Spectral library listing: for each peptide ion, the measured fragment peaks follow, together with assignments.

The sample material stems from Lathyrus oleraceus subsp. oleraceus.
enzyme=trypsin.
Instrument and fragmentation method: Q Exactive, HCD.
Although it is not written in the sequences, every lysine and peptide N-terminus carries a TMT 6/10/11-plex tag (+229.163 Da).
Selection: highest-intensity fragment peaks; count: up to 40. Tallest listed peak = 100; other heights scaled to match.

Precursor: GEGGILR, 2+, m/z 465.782
110.072 12
112.087 12 immonium R-NH3
115.087 9
116.071 15
156.113 17
158.092 29 y1-NH3
173.149 5
175.119 100 y1
186.153 7
188.160 7
228.134 7 internal GGI
229.129 4
230.170 62 tag ion
246.156 8
271.176 21 y2-NH3
287.191 6 b1
288.203 8 y2
301.113 4
311.171 4
329.180 4
329.238 5
376.276 10
386.202 6
388.238 10 a2
416.233 15 b2
444.763 8
460.251 5
461.247 6
473.254 12 b3
502.283 15 a4
515.330 26 y5
530.277 98 b4
615.366 62 a5
643.360 44 b5
701.393 11
758.416 12
772.430 5
773.428 19
775.440 33
776.438 38
Posterior probability: 0.99